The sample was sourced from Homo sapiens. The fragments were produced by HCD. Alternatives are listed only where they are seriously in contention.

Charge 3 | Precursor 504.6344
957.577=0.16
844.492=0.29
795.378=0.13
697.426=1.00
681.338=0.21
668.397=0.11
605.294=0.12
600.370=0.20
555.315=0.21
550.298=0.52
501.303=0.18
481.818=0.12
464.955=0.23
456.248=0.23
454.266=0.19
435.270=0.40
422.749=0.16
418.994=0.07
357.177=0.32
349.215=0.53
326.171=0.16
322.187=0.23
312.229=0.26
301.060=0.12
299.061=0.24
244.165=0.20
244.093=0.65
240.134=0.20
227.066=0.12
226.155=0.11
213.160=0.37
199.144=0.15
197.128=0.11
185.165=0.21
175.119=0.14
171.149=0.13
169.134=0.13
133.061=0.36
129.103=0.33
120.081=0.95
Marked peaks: 120.081 is F immonium | 129.103 is y(1)-H2O | 169.134 is int PV-CO | 171.149 is int VV-CO | 185.165 is int LV-CO | 197.128 is int PV | 199.144 is int VV | 213.160 is int LV | 226.155 is y(2)-H2O | 227.066 is b(2)-NH3 | 244.093 is b(2) | 244.165 is y(2) | 312.229 is int LVV | 326.171 is int PVQ[Deamidated] | 349.215 is y(6)++ | 357.177 is b(3) | 422.749 is y(7)++ | 454.266 is int PVQ[Deamidated]K | 456.248 is b(4) | 501.303 is y(4) | 555.315 is b(5) | 600.370 is y(5) | 668.397 is b(6) | 697.426 is y(6) | 844.492 is y(7) | 957.577 is y(8)
Best candidate: DQLVVLFPVQ[Deamidated]KPK [confident]
Modifications: deamidation on Q10
Elemental formula: C72H118N16O19
Theoretical neutral mass: 1510.8759 Da
Precursor error: +3.6 ppm
Share of listed intensity explained: 71%
Protein match: Proline-rich acidic protein 1 (PRAP1, Q96NZ9)
Protein's organism: Homo sapiens